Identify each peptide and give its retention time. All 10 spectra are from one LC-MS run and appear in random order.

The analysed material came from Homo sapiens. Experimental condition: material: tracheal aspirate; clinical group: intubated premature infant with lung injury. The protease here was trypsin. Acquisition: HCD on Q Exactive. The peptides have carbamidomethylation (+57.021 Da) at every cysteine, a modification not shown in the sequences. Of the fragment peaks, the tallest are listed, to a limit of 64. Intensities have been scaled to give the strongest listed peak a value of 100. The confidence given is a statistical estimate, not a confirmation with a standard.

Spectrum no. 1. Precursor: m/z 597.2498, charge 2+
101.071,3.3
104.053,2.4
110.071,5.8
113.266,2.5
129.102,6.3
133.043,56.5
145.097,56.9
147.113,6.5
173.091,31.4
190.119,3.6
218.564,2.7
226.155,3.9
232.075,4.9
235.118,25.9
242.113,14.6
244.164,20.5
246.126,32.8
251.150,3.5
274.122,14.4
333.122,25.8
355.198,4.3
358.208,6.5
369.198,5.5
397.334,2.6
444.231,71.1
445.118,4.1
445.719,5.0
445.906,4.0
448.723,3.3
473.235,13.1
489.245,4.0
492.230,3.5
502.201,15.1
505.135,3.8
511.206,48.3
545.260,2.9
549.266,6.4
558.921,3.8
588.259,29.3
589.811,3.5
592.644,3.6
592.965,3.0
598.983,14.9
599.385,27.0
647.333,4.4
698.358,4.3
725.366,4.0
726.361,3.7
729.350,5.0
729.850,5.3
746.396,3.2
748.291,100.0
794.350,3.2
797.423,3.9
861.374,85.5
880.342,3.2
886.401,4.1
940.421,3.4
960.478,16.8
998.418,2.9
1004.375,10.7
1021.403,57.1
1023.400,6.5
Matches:
- TACLCDDNPK (99%)
Marked peaks: y(1) 147.113 | y(2) 244.164 | y(3) 358.208 | y(4) 473.235 | y(5) 588.259 | y(6) 748.291 | y(7) 861.374 | y(8) 1021.403 | y(8) 2+ 511.206 | b(2) 173.091 | b(3) 333.122 | y(1)-H2O 129.102 | y(2)-H2O 226.155 | y(8)-NH3 1004.375 | y(8)-H2O 2+ 502.201 | a(2) 145.097 | AC internal 232.075 | CL-CO internal 246.126 | CL internal 274.122 | CDDN internal 505.135 | imm C(cam) 133.043
Eluted at 24.4 min

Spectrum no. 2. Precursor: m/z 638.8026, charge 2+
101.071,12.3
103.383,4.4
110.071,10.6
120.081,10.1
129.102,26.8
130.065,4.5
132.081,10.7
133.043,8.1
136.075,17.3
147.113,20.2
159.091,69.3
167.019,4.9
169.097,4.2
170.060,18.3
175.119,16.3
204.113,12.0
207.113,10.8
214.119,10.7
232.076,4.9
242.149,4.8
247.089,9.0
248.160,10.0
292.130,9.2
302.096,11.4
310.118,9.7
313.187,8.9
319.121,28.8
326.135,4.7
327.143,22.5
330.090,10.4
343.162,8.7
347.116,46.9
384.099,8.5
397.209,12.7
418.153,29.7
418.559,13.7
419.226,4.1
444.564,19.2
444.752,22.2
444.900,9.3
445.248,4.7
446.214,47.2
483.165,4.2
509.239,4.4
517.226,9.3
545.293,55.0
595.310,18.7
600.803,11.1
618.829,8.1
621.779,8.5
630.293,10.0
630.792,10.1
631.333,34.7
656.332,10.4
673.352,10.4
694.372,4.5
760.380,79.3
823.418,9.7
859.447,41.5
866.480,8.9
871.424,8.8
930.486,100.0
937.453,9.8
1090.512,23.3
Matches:
- WCAVSQPEATK (99%)
Marked peaks: y(1) 147.113 | y(2) 248.160 | y(5) 545.293 | y(6) 673.352 | y(7) 760.380 | y(8) 859.447 | y(9) 930.486 | y(10) 1090.512 | b(2) 347.116 | b(3) 418.153 | b(4) 517.226 | y(1)-H2O 129.102 | a(2) 319.121 | parent-NH3 2+ 630.293 | CA internal 232.076 | imm Q 101.071 | imm C(cam) 133.043 | imm W 159.091 | parent-NH3 2+ M+1 630.792
Eluted at 40.8 min

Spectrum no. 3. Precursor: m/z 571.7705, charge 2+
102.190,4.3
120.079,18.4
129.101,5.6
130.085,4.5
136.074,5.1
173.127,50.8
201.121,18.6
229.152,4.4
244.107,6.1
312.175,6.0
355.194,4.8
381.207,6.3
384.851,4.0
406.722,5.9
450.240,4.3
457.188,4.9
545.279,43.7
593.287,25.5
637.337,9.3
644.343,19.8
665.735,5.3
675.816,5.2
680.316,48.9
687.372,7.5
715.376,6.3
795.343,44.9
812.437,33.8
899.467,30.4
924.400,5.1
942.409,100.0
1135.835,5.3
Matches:
- SLFDSPDFSK (99%)
Marked peaks: y(3) 381.207 | y(5) 593.287 | y(6) 680.316 | y(7) 795.343 | y(8) 942.409 | b(2) 201.121 | y(1)-H2O 129.101 | y(1)-NH3 130.085 | y(8)-H2O 924.400 | a(2) 173.127 | imm F 120.079
Eluted at 61.0 min

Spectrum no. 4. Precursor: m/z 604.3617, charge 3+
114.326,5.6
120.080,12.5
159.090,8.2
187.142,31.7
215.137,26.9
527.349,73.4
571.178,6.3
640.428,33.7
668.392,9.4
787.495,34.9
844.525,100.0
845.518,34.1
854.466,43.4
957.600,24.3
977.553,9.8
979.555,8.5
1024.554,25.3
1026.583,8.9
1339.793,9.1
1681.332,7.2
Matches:
- TIEKPVWLGFLGPIIK (99%)
Marked peaks: y(3) 2+ 187.142 | y(5) 527.349 | y(6) 640.428 | y(7) 787.495 | y(8) 844.525 | y(9) 957.600 | y(12) 1339.793 | b(2) 215.137 | b(6) 668.392 | b(7) 854.466 | b(9) 1024.554 | imm F 120.080 | imm W 159.090
Eluted at 89.3 min

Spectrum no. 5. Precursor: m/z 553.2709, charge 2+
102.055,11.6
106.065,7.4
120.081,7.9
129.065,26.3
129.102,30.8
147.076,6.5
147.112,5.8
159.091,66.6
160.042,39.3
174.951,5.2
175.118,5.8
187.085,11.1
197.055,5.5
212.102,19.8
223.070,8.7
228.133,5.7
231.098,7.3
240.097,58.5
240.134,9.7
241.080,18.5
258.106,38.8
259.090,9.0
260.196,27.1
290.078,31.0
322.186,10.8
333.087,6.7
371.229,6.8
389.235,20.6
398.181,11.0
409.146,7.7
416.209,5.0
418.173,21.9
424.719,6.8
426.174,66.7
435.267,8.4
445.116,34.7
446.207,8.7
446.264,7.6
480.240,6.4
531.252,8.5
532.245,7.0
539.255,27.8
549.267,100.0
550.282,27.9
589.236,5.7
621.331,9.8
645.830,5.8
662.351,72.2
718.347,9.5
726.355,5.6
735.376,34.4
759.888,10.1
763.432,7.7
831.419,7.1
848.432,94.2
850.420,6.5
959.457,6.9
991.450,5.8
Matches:
- EQWLCEKL (99%)
Marked peaks: y(2) 260.196 | y(3) 389.235 | y(4) 549.267 | y(5) 662.351 | y(6) 848.432 | y(6) 2+ 424.719 | b(2) 258.106 | y(3)-H2O 371.229 | y(4)-H2O 531.252 | y(4)-NH3 532.245 | y(6)-NH3 2+ 416.209 | y(7)-NH3 959.457 | y(7)-NH3 2+ 480.240 | b(2)-H2O 240.097 | b(2)-NH3 241.080 | b(3)-H2O 426.174 | b(4)-H2O 539.255 | a(1) 102.055 | CE internal 290.078 | CEK internal 418.173 | imm W 159.091
Eluted at 59.1 min

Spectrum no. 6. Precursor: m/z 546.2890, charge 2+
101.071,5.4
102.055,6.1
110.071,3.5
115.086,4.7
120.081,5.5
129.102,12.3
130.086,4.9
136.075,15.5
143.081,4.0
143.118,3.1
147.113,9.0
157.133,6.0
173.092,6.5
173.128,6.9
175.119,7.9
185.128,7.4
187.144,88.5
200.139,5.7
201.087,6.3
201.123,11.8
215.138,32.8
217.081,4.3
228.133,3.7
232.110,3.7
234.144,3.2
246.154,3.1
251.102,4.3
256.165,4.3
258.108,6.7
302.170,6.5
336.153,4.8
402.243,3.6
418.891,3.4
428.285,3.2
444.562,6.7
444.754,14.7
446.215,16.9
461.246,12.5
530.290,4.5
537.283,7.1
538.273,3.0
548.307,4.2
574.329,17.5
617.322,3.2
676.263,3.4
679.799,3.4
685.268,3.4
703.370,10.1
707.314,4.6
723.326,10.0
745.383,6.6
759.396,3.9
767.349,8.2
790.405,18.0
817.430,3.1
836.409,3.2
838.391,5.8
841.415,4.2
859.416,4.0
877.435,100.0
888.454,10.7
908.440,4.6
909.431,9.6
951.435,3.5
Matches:
- TLSSELSQAR (99%)
Marked peaks: y(1) 175.119 | y(2) 246.154 | y(4) 461.246 | y(5) 574.329 | y(6) 703.370 | y(7) 790.405 | y(8) 877.435 | b(2) 215.138 | b(3) 302.170 | y(8)-H2O 859.416 | a(2) 187.144 | parent-H2O 2+ 537.283 | LS-CO internal 173.128 | LS internal 201.123 | SE internal 217.081 | imm Q 101.071 | imm E 102.055
Eluted at 40.5 min

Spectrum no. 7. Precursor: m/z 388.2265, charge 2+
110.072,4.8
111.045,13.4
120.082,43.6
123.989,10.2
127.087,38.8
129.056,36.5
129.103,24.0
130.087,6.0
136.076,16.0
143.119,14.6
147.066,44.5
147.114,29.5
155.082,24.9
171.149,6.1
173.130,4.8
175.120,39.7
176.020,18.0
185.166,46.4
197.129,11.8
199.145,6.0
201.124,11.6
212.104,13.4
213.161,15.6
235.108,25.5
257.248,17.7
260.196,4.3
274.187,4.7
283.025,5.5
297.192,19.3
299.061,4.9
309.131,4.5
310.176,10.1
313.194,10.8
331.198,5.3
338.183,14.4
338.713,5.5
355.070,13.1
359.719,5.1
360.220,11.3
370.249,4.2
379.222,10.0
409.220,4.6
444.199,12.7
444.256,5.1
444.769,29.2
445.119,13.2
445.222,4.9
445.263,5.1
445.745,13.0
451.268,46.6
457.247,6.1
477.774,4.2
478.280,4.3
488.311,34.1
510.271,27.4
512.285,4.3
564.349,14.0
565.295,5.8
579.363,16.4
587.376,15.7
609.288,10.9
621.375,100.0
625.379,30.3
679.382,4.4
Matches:
- GPGLIYR (99%)
Marked peaks: y(1) 175.120 | y(2) 338.183 | y(3) 451.268 | y(4) 564.349 | y(5) 621.375 | y(6) 2+ 359.719 | b(2) 155.082 | b(3) 212.104 | a(2) 127.087 | parent-H2O 2+ 379.222 | imm Y 136.076
Eluted at 39.2 min

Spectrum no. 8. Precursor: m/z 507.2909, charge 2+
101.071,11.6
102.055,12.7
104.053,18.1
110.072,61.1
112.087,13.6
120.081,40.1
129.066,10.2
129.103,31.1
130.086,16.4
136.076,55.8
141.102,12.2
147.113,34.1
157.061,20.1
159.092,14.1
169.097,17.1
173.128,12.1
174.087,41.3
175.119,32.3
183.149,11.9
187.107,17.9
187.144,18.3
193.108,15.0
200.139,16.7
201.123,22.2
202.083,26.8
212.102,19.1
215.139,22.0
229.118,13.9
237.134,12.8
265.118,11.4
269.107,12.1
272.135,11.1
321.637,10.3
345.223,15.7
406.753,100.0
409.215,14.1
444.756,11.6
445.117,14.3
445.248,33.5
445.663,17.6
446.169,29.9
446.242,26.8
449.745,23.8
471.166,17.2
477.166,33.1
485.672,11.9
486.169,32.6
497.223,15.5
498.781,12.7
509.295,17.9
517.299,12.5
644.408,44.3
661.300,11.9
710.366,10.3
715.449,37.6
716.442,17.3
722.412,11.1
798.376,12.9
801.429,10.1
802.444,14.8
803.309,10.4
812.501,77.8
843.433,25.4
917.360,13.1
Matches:
- NSPASLVGLR (99%)
Marked peaks: y(1) 175.119 | y(3) 345.223 | y(6) 644.408 | y(7) 715.449 | y(8) 812.501 | y(8) 2+ 406.753 | b(2) 202.083 | a(2) 174.087 | parent-NH3 2+ 498.781 | imm R-NH3 112.087
Eluted at 51.1 min

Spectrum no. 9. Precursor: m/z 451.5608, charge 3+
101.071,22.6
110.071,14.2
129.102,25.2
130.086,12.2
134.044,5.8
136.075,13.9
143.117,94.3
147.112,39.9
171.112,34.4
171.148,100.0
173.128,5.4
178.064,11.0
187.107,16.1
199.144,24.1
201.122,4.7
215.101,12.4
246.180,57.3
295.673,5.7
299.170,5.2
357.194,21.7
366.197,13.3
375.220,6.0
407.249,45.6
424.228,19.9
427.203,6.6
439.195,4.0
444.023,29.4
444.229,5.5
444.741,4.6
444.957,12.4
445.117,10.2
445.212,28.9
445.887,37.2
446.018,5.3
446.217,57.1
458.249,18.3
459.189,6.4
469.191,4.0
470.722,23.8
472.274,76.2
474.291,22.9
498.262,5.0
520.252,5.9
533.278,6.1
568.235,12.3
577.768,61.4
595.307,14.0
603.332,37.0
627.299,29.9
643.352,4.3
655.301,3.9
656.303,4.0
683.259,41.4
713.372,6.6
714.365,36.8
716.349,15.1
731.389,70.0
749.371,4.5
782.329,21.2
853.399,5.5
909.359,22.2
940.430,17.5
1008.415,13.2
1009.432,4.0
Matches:
- VVDVSHEDPEVK (99%)
Marked peaks: y(1) 147.112 | y(2) 246.180 | y(3) 375.220 | y(4) 472.274 | y(6) 716.349 | y(7) 853.399 | y(7) 2+ 427.203 | y(8) 940.430 | y(8) 2+ 470.722 | y(9) 2+ 520.252 | y(10) 2+ 577.768 | y(11) 2+ 627.299 | b(2) 199.144 | y(1)-H2O 129.102 | y(1)-NH3 130.086 | a(2) 171.148 | parent-NH3 3+ 445.887 | imm H 110.071 | parent-NH3 3+ M+1 446.217
Eluted at 35.9 min

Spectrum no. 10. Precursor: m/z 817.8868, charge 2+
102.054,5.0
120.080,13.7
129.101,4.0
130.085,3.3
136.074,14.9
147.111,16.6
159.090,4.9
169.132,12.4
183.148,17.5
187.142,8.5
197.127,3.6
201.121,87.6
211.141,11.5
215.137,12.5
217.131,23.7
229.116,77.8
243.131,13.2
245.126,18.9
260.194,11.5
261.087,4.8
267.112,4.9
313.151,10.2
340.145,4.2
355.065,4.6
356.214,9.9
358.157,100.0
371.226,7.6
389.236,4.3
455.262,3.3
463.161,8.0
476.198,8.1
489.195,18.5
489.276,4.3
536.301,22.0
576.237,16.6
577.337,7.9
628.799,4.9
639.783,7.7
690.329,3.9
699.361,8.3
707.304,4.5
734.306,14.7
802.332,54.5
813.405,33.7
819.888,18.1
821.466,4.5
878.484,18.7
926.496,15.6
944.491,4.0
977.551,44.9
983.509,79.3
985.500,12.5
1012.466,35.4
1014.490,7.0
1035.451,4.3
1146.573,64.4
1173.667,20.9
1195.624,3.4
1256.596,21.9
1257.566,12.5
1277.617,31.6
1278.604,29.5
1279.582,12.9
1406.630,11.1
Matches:
- DLEMYGINYFEIK (99%)
Marked peaks: y(1) 147.111 | y(2) 260.194 | y(3) 389.236 | y(4) 536.301 | y(5) 699.361 | y(6) 813.405 | y(7) 926.496 | y(8) 983.509 | y(9) 1146.573 | y(10) 1277.617 | b(2) 229.116 | b(3) 358.157 | b(4) 489.195 | y(1)-H2O 129.101 | y(1)-NH3 130.085 | y(3)-H2O 371.226 | b(3)-H2O 340.145 | a(2) 201.121 | LE-CO internal 215.137 | LE internal 243.131 | EM internal 261.087 | imm E 102.054 | imm F 120.080 | imm Y 136.074
Eluted at 89.3 min